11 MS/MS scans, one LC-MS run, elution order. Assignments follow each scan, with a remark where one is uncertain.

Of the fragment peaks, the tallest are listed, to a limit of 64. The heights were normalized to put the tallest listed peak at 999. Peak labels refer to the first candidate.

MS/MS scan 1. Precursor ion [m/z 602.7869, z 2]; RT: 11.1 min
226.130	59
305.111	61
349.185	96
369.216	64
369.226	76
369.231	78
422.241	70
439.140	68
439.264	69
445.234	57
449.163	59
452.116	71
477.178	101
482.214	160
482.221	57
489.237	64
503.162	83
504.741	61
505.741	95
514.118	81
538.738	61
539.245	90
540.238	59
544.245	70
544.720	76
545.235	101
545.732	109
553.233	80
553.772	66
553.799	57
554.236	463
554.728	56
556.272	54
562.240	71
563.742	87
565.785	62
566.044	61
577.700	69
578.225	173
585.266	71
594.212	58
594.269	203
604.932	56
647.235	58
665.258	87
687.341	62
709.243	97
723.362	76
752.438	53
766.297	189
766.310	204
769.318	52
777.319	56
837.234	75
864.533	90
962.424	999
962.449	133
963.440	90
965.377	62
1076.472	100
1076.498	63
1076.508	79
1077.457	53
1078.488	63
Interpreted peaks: 477.18 y3; 578.23 y4; 665.26 y5; 766.30 y6; 962.42 y8; 1076.47 y9; 538.74 y9++; 439.26 b4; 422.24 b4-NH3; 553.80 precursor-H3PO4++; 594.27 precursor-NH3++
Hits:
* KNPVTSTY(+79.97)SK | 99%

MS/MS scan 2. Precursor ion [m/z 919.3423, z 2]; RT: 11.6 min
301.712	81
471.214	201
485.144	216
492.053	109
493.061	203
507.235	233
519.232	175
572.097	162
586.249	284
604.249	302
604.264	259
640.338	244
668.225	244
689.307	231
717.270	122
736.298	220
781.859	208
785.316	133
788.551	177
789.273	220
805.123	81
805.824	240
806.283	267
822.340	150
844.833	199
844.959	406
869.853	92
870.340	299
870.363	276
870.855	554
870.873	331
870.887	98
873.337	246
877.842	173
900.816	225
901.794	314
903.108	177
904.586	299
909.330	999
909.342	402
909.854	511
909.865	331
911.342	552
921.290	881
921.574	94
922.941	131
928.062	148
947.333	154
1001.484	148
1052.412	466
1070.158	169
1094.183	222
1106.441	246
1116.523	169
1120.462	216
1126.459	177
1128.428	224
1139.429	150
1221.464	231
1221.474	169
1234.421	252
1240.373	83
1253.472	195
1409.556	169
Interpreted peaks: 519.23 y4; 822.34 y7; 1234.42 y10; 604.26 b6; 689.31 y6-H2O; 1409.56 y13-H3PO4; 471.21 b5-H2O; 586.25 b6-H2O; 1221.46 b12-H3PO4; 870.36 precursor-H3PO4++
Hits:
* KSDASDMNS(+79.97)DTSPSC(+57.02)R | 55%
* KSDASDMNSDTS(+79.97)PSC(+57.02)R | 30%
The site of the modification is ambiguous.

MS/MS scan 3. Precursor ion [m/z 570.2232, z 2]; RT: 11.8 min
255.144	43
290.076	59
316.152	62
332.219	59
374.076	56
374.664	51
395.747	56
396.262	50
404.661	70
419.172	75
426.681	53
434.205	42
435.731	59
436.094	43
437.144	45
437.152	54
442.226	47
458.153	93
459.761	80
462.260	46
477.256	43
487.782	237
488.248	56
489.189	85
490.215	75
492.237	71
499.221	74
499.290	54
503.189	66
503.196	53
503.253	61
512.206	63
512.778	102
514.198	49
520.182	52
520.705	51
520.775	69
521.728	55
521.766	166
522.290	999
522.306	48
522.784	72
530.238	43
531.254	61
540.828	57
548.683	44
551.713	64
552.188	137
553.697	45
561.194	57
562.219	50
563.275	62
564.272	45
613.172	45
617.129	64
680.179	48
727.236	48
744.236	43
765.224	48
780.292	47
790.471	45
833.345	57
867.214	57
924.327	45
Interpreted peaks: 437.15 b3; 680.18 b4
Hits:
* FC(+57.02)EY(+79.97)ERR | 90%

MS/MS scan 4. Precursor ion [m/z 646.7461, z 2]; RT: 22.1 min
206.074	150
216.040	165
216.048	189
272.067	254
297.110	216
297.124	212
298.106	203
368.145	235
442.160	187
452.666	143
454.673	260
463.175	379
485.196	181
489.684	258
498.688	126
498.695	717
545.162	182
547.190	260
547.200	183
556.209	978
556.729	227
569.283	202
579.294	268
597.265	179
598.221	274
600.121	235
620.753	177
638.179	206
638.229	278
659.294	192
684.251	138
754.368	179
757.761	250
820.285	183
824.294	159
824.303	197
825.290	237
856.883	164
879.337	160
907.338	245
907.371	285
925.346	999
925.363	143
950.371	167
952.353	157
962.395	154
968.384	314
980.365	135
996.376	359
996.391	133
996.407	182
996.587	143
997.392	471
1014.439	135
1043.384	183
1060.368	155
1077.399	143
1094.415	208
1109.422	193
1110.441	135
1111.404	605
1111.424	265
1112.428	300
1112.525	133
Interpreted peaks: 297.11 y2; 368.15 y3; 824.29 b7; 925.35 b8; 463.18 b8++; 996.38 b9; 498.70 b9++; 1111.40 b10; 556.21 b10++; 907.34 b8-H2O; 489.68 b9-H2O++; 547.20 b10-H2O++; 968.38 a9; 638.23 precursor-NH3++
Hits:
* GLHGTDY(+79.97)TADY | 90%

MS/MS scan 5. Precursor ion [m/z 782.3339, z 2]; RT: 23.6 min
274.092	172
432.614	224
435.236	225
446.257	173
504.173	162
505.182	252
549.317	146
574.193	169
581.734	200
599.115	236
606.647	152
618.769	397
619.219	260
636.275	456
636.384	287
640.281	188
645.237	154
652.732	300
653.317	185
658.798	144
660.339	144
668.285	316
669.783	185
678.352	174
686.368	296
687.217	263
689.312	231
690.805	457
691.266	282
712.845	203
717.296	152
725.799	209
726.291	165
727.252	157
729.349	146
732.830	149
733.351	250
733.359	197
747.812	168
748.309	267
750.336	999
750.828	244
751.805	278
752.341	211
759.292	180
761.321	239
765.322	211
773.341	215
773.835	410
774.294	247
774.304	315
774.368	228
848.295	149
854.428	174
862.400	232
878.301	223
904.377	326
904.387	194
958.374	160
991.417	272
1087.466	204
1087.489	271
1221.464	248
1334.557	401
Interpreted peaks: 549.32 y5; 686.37 y6; 1087.47 y9; 668.29 y11++; 725.80 y12++; 878.30 b7; 652.73 b11++; 733.35 precursor-H3PO4++; 750.34 precursor-CH4SO++; 773.34 precursor-H2O++; 773.84 precursor-NH3++
Hits:
* IDTM(+15.99)GTY(+79.97)HGMTLK | 90%

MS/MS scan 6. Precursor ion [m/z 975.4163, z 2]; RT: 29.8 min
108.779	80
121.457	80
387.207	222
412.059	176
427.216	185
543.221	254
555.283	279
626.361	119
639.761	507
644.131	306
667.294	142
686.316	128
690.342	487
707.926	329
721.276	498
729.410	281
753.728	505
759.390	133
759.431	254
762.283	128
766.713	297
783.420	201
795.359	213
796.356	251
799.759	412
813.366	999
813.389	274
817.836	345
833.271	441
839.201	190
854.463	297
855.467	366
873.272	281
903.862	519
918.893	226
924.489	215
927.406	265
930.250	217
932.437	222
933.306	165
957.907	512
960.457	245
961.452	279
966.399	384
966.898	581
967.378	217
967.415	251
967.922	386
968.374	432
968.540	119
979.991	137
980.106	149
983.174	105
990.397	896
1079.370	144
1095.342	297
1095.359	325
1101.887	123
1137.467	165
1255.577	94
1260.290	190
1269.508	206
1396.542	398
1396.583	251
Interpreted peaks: 690.34 y6; 990.40 y8; 1137.47 y9; 427.22 b4; 555.28 b5; 813.37 b7; 667.29 b6-NH3; 795.36 b7-H2O; 966.40 precursor-H2O++; 966.90 precursor-NH3++
Hits:
* SPELQEEFGY(+79.97)NAETQK | 90%

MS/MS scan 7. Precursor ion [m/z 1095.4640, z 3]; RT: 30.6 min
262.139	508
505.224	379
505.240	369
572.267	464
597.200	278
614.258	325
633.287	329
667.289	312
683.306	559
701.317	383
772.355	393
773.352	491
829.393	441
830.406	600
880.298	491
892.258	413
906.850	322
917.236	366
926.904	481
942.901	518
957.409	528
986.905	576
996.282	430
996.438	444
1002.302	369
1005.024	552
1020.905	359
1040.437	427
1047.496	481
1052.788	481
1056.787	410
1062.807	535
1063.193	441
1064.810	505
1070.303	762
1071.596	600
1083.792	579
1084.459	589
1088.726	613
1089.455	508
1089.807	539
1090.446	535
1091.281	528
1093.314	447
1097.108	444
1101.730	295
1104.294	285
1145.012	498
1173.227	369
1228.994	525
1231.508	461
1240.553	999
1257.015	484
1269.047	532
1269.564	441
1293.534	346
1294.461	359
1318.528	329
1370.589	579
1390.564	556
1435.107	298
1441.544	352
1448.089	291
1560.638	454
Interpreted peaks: 262.14 y2; 505.22 y4; 633.29 y5; 829.39 y7; 1257.02 y21++; 1370.59 y24++; 701.32 b7; 772.36 b8; 1390.56 b25++; 1448.09 b26++; 683.31 b7-H2O; 1560.64 b28-H2O++; 1062.81 precursor-H3PO4+++; 1089.46 precursor-H2O+++
Hits:
* EGETQGVAFEHESPADFQNSQS(+79.97)PVQDQDK | 55%
* EGETQGVAFEHES(+79.97)PADFQNSQSPVQDQDK | 20%
* EGETQGVAFEHESPADFQNS(+79.97)QSPVQDQDK | 15%
The site of the modification is ambiguous.

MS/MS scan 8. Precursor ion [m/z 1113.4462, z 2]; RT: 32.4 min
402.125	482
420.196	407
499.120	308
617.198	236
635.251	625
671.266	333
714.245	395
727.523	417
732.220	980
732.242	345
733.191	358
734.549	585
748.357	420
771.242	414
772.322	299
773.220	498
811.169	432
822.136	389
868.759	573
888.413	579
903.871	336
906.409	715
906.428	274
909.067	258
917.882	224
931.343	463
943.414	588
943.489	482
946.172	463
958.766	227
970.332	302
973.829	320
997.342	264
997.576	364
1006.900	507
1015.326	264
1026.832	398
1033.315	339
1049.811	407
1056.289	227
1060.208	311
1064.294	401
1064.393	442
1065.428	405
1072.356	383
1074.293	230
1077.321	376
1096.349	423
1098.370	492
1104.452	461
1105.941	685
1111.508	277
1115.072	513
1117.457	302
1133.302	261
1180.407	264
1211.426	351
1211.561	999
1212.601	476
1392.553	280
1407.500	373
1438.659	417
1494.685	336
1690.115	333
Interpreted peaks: 635.25 y5; 748.36 y6; 906.41 y8; 1211.56 y11; 1494.69 y14; 617.20 b5; 732.22 b6; 1015.33 b9; 1407.50 b13; 888.41 y8-H2O; 499.12 b4-NH3; 771.24 b7-H2O; 997.34 b9-H2O; 1098.37 b10-H2O; 1104.45 precursor-H2O++
Hits:
* TY(+79.97)GNTDGPETGFSAIDTDER | 90%

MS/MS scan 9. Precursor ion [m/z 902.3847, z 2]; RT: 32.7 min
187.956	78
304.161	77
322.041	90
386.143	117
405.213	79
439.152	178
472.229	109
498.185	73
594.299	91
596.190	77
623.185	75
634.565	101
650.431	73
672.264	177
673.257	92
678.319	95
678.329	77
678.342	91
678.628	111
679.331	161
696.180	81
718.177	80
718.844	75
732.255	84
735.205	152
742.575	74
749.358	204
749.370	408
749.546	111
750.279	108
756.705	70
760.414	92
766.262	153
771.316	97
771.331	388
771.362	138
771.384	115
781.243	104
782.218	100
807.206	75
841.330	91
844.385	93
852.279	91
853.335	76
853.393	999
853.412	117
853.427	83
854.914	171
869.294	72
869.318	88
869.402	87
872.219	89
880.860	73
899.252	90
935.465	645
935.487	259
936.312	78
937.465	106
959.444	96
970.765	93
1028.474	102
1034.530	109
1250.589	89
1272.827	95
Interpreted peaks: 304.16 y2; 405.21 y3; 678.32 y5; 749.36 y6; 935.47 y8; 1034.53 y9; 869.29 b9; 623.19 b7-H2O; 672.26 b8-H3PO4; 771.33 b9-H3PO4; 852.28 b9-NH3; 1028.47 b12-H3PO4; 853.39 precursor-H3PO4++
Hits:
* GSSGNAS(+79.97)EVSVAC(+57.02)LTER | 35%
* GSS(+79.97)GNASEVSVAC(+57.02)LTER | 35%
* GS(+79.97)SGNASEVSVAC(+57.02)LTER | 20%
The site of the modification is ambiguous.

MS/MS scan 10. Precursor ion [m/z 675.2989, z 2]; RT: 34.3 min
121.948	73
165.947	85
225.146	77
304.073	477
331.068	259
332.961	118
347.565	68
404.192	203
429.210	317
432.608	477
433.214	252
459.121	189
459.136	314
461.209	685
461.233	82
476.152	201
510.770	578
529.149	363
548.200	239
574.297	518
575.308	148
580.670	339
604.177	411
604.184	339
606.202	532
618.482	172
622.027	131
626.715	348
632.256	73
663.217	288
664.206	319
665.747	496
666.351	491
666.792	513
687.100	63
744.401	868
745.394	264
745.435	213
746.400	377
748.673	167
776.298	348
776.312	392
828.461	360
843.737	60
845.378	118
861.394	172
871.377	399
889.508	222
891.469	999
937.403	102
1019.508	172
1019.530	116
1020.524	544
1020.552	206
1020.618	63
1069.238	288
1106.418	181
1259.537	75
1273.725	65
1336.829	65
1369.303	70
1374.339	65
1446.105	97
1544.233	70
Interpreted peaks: 404.19 y3; 461.21 y4; 574.30 y5; 744.40 y7; 891.47 y8; 1019.53 y9; 331.07 b2; 459.12 b3; 606.20 b4; 663.22 b5; 776.30 b6; 871.38 b7-H2O; 666.79 precursor-NH3++
Hits:
* SY(+79.97)QFGIIGNDR | 98%

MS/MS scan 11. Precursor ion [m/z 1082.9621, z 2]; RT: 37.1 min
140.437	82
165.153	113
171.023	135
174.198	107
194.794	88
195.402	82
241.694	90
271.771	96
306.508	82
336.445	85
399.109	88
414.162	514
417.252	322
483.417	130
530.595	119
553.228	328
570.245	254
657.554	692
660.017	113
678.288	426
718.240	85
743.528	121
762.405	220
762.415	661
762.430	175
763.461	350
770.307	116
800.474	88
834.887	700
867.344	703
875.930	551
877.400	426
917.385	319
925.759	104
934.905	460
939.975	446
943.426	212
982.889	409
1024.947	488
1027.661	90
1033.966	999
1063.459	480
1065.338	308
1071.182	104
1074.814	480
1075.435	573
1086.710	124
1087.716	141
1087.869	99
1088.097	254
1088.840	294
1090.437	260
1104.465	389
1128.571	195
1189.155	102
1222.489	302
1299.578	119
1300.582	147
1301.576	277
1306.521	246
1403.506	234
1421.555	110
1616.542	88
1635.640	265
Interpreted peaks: 417.25 y3; 762.42 y6; 943.43 y7; 1299.58 y10; 1222.49 b11; 1403.51 b12; 570.25 b6-H3PO4; 1033.97 precursor-H3PO4++; 1300.58 y10 iso1
Hits:
* T(+79.97)VDSQGPTPVC(+57.02)T(+79.97)PTFLER | 45%
* TVDS(+79.97)QGPTPVC(+57.02)T(+79.97)PTFLER | 40%
* TVDSQGPT(+79.97)PVC(+57.02)T(+79.97)PTFLER | 5%
The site of the modification is ambiguous.

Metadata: Material from Homo sapiens was analysed. Recorded for this sample: strain: HEK293T; material: cell lysate; extract: TiO2 phosphopeptide enrichment. The digesting enzyme was trypsin.